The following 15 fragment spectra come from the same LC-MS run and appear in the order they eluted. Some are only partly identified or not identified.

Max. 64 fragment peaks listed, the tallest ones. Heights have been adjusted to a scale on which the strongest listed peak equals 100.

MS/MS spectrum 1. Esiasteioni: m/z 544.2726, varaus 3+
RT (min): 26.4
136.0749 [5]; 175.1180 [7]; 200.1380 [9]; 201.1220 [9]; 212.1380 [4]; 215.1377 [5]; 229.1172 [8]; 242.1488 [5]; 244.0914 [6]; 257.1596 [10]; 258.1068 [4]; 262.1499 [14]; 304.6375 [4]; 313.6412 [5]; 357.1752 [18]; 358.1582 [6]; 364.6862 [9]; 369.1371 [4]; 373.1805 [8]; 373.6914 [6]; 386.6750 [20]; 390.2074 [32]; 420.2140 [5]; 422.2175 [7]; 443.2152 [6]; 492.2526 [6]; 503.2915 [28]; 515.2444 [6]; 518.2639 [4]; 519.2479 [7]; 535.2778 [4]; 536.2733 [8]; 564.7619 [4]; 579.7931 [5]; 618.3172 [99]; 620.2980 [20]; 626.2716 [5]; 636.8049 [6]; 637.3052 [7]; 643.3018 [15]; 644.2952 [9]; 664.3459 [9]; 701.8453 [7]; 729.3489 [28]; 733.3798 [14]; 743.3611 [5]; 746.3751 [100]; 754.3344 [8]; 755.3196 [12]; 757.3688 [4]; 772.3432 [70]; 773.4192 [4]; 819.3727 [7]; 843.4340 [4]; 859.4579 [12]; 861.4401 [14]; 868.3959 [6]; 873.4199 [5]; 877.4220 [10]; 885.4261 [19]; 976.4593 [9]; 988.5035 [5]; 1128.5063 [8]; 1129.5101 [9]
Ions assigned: y1 175.1180, internal DI-CO 201.1220, internal DI 229.1172, internal LQ 242.1488, internal QD 244.0914, b2 257.1596, internal EQ 258.1068, y2 262.1499, b5-NH3^2 313.6412, internal LQD 357.1752, y6-H2O^2 364.6862, y3-NH3 373.1805, y6^2 373.6914, b6^2 386.6750, y3 390.2074, b7^2 443.2152, y4 503.2915, b4 515.2444, b9^2 564.7619, y5 618.3172, b5-NH3 626.2716, b5 643.3018, y6-NH3 729.3489, y12-NH3^2 743.3611, y6 746.3751, b6-H2O 754.3344, b6-NH3 755.3196, b6 772.3432, y7 859.4579, b7-NH3 868.3959, b7 885.4261, y8 988.5035, b9 1128.5063, b9 isotope 1129.5101
Candidate: [Carbamidomethyl]-AKEEQELQDIQSR
Posterior probability: 55%
Other possibilities: AK[Carbamidomethyl]EEQELQDIQSR (confidence 5%)

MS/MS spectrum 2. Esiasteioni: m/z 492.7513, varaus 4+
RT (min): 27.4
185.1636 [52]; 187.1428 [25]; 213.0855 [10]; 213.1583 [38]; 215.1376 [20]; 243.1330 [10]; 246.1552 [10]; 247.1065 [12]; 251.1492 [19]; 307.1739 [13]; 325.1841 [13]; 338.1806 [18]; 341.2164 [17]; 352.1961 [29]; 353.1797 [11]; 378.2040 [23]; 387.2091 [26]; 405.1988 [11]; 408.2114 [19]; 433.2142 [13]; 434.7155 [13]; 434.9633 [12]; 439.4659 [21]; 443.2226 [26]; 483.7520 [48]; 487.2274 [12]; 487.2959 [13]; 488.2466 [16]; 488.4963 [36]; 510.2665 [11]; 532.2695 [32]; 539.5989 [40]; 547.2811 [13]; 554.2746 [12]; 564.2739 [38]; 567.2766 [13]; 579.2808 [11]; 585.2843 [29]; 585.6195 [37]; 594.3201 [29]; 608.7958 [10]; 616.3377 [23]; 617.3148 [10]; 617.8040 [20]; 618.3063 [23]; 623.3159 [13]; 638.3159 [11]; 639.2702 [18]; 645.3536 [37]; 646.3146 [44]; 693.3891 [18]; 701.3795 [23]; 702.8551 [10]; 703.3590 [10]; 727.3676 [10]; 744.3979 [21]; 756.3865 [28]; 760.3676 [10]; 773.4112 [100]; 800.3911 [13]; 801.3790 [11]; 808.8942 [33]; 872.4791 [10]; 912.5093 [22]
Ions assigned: a2 187.1428, b2 215.1376, b3 352.1961, internal K[Carbamidomethyl]EQ 443.2226, parent-H2O^4 488.2466, parent-NH3^4 488.4963, y13^3 539.5989, b5 564.2739, y8^2 567.2766, y14^3 585.2843, y14^3 isotope 585.6195, y9-H2O^2 608.7958, y9^2 617.8040, y9^2 isotope 618.3063, y10^2 646.3146, y11^2 702.8551, y11^2 isotope 703.3590, y12^2 760.3676, y13^2 808.8942
Candidate: TLHPDLGTDKDK[Carbamidomethyl]EQWK
Posterior probability: 10%
Other possibilities: TLHPDLGTDK[Carbamidomethyl]DKEQWK (confidence 10%); TLHPDLGTD[Carbamidomethyl]KDKEQWK (confidence 5%); TLHPDLGTDKD[Carbamidomethyl]KEQWK (confidence 5%)

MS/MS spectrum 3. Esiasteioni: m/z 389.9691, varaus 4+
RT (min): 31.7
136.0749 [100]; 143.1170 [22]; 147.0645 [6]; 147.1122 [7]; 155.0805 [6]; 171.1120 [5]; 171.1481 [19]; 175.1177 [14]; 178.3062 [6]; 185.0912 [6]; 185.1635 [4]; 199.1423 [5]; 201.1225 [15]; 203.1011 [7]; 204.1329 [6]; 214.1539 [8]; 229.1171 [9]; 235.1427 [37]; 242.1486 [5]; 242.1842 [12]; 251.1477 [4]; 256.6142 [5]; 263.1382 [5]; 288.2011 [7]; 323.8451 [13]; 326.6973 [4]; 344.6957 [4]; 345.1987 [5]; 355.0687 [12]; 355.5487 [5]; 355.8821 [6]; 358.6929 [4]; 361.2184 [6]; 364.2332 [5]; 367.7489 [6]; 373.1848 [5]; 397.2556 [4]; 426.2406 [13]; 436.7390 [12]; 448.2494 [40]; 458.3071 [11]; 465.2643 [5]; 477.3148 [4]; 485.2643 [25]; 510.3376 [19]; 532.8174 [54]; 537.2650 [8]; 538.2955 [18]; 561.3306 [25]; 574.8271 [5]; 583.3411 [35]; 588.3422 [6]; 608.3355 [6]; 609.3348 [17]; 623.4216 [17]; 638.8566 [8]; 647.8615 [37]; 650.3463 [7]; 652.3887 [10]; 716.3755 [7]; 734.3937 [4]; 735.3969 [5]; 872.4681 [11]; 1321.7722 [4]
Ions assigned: Imm-Y 136.0749, y1 175.1177, internal IS 201.1225, internal VE 229.1171, a2 235.1427, internal HI 251.1477, b2 263.1382, y9^3 355.5487, y9^3 isotope 355.8821, y3 361.2184, y4 448.2494, y12^3 465.2643, y9^2 532.8174, y5 561.3306, y10-NH3^2 574.8271, y10^2 583.3411, y11-H2O^2 638.8566, y11^2 647.8615
Candidate: YVETPR[Methyl]VHISSVR
Posterior probability: 85%
Protein's organism: Homo sapiens

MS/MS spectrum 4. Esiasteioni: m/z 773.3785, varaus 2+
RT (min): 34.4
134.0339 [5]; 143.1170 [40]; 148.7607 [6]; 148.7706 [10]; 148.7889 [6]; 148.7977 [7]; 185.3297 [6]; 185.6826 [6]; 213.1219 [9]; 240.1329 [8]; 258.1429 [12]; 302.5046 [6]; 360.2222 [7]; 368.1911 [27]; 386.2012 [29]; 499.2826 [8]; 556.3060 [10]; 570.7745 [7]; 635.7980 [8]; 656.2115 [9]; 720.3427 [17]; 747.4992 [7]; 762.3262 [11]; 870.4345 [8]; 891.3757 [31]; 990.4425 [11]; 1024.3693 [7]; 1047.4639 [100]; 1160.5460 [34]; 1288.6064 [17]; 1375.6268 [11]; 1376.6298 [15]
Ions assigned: a1 143.1170, b2-H2O 240.1329, b2 258.1429, b3-H2O 368.1911, b3 386.2012, b4 499.2826, b5 556.3060, y11-H2O^2 635.7980, y6 762.3262, y7 891.3757, y8 990.4425, y9 1047.4639, y10 1160.5460, y11 1288.6064, y12 1375.6268, y12 isotope 1376.6298
Candidate: [Carbamidomethyl]-LSQIGVENTEENR
Posterior probability: 85%
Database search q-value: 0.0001
Protein's organism: Homo sapiens

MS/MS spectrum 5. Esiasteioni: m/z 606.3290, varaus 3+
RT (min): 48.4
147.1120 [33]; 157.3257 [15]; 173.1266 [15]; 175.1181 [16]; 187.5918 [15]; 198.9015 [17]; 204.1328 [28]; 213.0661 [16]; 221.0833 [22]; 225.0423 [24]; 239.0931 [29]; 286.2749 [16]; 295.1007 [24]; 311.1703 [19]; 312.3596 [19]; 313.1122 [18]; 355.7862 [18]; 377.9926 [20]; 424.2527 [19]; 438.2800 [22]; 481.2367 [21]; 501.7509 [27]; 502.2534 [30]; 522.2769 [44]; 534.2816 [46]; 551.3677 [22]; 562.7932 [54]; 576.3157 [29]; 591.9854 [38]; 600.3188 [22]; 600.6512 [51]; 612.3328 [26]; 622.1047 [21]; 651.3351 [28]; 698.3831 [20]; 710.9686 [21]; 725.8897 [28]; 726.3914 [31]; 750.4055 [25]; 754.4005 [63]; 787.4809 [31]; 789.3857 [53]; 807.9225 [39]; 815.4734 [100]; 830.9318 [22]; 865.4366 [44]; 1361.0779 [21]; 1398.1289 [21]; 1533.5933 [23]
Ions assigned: none made
Candidate: unidentified

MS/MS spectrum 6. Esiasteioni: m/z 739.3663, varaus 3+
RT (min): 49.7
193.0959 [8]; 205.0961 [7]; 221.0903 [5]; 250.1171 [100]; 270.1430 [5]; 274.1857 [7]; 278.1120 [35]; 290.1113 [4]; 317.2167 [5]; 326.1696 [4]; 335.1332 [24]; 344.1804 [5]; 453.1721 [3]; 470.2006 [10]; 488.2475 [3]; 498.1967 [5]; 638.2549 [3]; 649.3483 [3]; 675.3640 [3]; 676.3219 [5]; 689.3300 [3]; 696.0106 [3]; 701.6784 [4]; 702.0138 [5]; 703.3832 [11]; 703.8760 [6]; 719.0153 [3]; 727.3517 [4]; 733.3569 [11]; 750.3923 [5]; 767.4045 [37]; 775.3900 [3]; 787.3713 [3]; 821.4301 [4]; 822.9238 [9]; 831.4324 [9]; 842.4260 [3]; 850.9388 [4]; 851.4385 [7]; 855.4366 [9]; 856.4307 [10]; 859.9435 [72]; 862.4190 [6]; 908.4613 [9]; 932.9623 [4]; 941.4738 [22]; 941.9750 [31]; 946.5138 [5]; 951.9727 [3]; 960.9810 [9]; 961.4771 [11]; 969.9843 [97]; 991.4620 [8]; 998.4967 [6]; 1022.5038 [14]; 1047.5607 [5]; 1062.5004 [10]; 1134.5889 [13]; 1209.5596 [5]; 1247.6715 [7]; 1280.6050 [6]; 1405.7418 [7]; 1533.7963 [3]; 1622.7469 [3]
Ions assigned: internal YG-CO 193.0959, internal YG 221.0903, a2 250.1171, b2 278.1120, y3 317.2167, b3 335.1332, a4 470.2006, b4 498.1967, parent-H2O^3 733.3569, y16^2 767.4045, y17-NH3^2 822.9238, y17^2 831.4324, y18-H2O^2 850.9388, y18-NH3^2 851.4385, y18^2 859.9435, y19-NH3^2 932.9623, y19^2 941.4738, y19^2 isotope 941.9750, y9 946.5138, y20-H2O^2 960.9810, y20-NH3^2 961.4771, y20^2 969.9843, y10 1047.5607, y11 1134.5889, y12 1247.6715, y14 1405.7418, y16 1533.7963
Candidate: [Carbamidomethyl]-GYGYGQGAGTLSTDKGESLGIK
Posterior probability: 65%

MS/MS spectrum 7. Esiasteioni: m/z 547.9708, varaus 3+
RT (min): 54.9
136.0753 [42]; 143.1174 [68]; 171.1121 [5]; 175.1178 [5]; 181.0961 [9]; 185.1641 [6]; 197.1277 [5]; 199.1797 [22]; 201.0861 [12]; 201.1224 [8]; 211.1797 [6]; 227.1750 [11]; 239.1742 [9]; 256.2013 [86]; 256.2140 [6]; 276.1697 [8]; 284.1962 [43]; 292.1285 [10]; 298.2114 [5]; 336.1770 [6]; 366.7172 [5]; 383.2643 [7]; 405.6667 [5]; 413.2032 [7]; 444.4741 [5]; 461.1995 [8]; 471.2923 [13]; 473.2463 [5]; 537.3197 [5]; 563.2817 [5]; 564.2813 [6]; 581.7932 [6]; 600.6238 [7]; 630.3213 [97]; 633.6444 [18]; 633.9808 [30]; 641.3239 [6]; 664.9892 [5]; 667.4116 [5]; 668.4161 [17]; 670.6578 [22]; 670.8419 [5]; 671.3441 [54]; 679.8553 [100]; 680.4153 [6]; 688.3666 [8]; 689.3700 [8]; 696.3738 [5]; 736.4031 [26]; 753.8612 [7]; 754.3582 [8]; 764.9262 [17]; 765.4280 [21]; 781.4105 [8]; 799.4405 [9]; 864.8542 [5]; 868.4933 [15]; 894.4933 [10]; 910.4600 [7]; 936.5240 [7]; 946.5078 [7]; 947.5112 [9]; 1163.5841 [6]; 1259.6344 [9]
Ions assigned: a1 143.1174, b1 171.1121, y1 175.1178, internal VP 197.1277, a2 256.2013, internal FK 276.1697, b2 284.1962, y6^2 336.1770, b3 383.2643, internal VPSE 413.2032, internal PSEF 461.1995, y4 473.2463, y10^2 581.7932, y11^2 630.3213, y6 671.3441, y12^2 679.8553, y13^2 736.4031, y7 799.4405, y8 946.5078, y11 1259.6344
Candidate: [Carbamidomethyl]-LIVPSEFKPTSPNR
Posterior probability: 75%

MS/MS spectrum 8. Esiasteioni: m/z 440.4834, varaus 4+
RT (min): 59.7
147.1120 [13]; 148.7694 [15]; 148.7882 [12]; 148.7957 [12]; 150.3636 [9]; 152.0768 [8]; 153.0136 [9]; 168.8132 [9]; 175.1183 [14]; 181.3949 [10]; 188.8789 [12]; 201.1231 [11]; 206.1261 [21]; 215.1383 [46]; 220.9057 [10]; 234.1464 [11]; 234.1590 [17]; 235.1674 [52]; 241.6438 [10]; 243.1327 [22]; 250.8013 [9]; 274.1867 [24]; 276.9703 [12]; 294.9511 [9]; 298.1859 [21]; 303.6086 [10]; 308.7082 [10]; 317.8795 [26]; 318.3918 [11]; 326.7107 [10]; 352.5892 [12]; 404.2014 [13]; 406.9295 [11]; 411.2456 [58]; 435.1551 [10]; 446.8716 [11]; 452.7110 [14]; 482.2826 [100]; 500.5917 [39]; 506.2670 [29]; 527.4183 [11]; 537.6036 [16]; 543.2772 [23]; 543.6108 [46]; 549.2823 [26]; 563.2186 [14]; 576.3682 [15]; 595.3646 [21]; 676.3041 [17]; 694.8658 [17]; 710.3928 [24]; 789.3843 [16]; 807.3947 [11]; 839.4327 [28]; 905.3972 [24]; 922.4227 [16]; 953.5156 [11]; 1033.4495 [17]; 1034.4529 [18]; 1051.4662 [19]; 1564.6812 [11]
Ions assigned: y1 175.1183, y3^2 206.1261, a2 215.1383, y4^2 241.6438, b2 243.1327, y2 274.1867, y5^2 298.1859, b6^2 404.2014, y3 411.2456, y4 482.2826, y12^3 506.2670, y13^3 549.2823, y5 595.3646, b5-H2O 676.3041, y11^2 694.8658, y6 710.3928, b6-H2O 789.3843, b6 807.3947, y7 839.4327
Candidate: LEQEH[Carbamidomethyl]LLEDIAHVR
Posterior probability: 55%
Other possibilities: LEQE[Carbamidomethyl]HLLEDIAHVR (confidence 15%)

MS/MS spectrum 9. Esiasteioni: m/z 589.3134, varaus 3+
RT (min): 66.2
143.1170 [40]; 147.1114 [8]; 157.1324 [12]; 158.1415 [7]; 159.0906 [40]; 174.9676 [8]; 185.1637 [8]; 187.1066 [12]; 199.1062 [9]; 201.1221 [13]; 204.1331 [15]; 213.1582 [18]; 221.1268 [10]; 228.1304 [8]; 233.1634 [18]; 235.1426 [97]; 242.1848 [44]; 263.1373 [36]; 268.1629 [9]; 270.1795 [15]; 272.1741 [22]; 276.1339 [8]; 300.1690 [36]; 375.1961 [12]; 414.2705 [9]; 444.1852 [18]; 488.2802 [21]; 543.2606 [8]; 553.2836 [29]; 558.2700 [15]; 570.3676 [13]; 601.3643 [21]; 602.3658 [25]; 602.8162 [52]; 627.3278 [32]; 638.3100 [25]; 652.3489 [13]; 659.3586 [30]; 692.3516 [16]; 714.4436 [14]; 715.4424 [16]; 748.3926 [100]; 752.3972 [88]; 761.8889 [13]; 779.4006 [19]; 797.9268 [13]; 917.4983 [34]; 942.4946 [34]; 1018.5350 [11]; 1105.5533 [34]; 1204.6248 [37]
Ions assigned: none made
Candidate: unknown

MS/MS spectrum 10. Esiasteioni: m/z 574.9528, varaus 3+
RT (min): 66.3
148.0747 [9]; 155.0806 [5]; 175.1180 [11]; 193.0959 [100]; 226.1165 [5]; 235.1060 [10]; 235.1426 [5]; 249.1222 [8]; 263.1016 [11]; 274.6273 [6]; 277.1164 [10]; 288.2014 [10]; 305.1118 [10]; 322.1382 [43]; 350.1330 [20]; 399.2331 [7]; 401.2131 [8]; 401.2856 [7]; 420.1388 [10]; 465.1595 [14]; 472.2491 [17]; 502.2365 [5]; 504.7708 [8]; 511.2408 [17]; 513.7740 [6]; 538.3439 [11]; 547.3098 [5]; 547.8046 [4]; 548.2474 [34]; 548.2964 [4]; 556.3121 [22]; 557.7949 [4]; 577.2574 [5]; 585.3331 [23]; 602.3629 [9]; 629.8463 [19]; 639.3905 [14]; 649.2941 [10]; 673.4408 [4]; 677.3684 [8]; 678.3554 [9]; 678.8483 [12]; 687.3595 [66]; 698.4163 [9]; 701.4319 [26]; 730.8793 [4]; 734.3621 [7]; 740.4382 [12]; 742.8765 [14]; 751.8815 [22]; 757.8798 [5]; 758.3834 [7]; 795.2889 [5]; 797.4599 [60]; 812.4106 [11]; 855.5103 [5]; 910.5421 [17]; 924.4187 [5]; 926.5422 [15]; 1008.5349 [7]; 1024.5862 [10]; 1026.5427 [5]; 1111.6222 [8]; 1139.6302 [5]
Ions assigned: y1 175.1180, a1 193.0959, internal FS 235.1060, internal DF 263.1016, y2 288.2014, a2 322.1382, b2 350.1330, y7^2 399.2331, y3 401.2856, b3 465.1595, y4 538.3439, y10-H2O^2 547.3098, y10-NH3^2 547.8046, y10^2 556.3121, y11^2 629.8463, y5 639.3905, y12-H2O^2 678.3554, y12-NH3^2 678.8483, y12^2 687.3595, y6 740.4382, y13-H2O^2 742.8765, y13^2 751.8815, b6-H2O 795.2889, y7 797.4599, y8 910.5421, y9 1024.5862, y10 1111.6222
Candidate: [Carbamidomethyl]-YEDFSNLGTTHLLR
Posterior probability: 80%

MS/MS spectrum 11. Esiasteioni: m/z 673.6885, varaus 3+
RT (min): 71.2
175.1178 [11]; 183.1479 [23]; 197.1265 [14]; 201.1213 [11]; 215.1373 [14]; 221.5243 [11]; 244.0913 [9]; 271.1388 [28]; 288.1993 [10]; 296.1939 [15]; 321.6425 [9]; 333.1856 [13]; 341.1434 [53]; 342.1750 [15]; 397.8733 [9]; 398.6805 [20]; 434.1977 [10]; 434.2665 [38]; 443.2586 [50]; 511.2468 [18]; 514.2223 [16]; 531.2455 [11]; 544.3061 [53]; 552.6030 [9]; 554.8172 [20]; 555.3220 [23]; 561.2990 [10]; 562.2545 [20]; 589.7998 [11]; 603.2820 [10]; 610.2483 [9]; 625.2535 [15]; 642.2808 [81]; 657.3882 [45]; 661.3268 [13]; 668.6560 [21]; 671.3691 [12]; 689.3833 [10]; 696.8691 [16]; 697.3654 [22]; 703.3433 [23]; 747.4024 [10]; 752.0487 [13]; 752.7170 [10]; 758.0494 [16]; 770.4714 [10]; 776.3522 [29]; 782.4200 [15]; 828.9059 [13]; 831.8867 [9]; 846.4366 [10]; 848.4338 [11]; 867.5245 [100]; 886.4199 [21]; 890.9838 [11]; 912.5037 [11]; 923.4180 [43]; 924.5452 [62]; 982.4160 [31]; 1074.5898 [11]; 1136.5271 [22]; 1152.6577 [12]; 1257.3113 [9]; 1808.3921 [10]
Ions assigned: internal IT-H2O 197.1265, y2-NH3 201.1213, internal IT 215.1373, internal DQ 244.0913, b2 271.1388, internal DQP 341.1434, b3 342.1750, y8^2 434.2665, y4 443.2586, internal PGADLG 511.2468, b5 514.2223, y5 544.3061, b6-NH3 625.2535, b6 642.2808, y6 657.3882, y14^2 689.3833, y7 770.4714, y8 867.5245, y9 924.5452, b10 982.4160, y11 1152.6577
Candidate: [Carbamidomethyl]-VNAGDQPGADLGPLITPQAK
Posterior probability: 70%

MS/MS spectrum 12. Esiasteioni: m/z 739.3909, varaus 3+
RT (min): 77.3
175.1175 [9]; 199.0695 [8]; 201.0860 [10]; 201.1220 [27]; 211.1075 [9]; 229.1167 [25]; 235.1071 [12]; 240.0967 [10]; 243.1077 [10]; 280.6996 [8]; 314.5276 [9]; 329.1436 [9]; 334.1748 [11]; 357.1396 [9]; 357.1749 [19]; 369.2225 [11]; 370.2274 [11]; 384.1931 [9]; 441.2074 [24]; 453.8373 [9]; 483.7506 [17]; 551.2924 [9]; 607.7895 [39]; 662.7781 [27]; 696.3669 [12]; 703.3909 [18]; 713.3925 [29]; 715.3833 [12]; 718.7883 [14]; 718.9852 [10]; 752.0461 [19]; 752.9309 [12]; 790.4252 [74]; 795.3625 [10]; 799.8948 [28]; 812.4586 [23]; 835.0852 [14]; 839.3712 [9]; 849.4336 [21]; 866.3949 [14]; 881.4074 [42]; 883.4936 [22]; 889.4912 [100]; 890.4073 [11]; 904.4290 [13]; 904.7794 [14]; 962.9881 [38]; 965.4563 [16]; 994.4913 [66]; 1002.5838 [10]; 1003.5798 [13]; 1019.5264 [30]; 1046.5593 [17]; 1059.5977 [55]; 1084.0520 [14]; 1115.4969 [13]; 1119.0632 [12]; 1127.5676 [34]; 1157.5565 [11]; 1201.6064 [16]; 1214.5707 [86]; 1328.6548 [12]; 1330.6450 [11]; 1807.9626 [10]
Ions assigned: none made
Candidate: unassigned

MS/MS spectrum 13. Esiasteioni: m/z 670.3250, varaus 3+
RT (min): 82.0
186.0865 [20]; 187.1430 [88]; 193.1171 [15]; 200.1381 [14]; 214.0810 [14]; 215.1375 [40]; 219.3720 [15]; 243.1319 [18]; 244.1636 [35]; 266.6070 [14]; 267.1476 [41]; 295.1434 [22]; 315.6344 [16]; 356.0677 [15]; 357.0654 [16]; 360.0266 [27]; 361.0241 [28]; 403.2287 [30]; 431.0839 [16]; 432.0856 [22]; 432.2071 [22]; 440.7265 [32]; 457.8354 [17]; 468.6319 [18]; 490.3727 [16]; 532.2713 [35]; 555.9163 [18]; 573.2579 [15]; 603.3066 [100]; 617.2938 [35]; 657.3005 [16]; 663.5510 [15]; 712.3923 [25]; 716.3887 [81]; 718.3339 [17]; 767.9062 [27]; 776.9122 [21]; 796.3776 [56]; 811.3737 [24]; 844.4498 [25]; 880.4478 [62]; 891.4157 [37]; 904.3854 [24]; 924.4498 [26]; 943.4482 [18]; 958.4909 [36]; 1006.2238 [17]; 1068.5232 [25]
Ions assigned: b2-H2O 214.0810, y3 403.2287, b4 432.2071, y4 532.2713, y5 603.3066, y6 716.3887, b7 718.3339, y7 844.4498, y8 958.4909
Candidate: [Carbamidomethyl]-SSLSSAQADFNQLAELDR
Posterior probability: 65%

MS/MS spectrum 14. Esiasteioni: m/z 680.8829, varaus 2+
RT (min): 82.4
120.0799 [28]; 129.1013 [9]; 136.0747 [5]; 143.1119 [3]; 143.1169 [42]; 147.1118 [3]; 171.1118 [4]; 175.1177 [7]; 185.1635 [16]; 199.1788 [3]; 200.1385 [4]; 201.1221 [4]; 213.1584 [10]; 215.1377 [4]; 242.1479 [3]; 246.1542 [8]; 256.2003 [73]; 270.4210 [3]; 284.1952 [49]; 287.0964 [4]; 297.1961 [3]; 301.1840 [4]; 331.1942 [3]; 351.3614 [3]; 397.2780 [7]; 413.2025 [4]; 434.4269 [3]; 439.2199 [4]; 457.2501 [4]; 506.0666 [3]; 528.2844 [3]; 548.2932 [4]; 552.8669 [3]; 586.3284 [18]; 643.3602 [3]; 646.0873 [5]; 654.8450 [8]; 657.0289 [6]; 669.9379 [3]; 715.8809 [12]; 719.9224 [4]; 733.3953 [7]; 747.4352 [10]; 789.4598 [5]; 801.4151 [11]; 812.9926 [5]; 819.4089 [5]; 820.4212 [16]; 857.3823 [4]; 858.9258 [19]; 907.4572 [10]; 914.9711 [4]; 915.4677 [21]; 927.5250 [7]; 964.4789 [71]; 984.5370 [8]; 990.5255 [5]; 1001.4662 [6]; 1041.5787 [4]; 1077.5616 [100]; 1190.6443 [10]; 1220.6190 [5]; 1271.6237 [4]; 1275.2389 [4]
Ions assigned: Imm-F 120.0799, a1 143.1169, b1 171.1118, y1 175.1177, internal LS 201.1221, a2 256.2003, b2 284.1952, b3 397.2780, y6 586.3284, y7 733.3953, y8 820.4212, y9 907.4572, y10 964.4789, y11 1077.5616, y12 1190.6443
Candidate: [Carbamidomethyl]-ILIGSSFPLSGGR
Posterior probability: 80%

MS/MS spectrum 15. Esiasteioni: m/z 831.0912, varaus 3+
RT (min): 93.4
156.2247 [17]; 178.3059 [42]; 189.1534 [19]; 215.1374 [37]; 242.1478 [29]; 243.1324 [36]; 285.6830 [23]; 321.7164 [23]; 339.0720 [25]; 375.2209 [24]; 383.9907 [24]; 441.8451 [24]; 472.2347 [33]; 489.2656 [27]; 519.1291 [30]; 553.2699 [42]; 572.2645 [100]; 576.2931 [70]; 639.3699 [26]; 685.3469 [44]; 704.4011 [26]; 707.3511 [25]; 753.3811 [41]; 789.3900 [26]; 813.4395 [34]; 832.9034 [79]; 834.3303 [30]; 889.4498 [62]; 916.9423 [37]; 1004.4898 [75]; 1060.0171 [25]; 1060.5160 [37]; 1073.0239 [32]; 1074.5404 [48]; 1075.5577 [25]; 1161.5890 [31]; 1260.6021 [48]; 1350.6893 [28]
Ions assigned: a2 215.1374, b2 243.1324, y4-NH3 472.2347, y4 489.2656, y6-H2O 685.3469, y14^2 789.3900, y15^2 832.9034, y16^2 889.4498, y18^2 1004.4898, y19-NH3^2 1060.0171, y19-NH3^2 isotope 1060.5160, y9 1074.5404, y11 1260.6021
Candidate: ELLQTELSGFLDAQKDVDAVD[Carbamidomethyl]K
Posterior probability: 30%

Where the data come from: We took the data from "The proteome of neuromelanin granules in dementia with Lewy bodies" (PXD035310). The sample material stems from Homo sapiens. Peptides were generated by digestion with trypsin. Instrument: Orbitrap Fusion Lumos (fragmentation by HCD).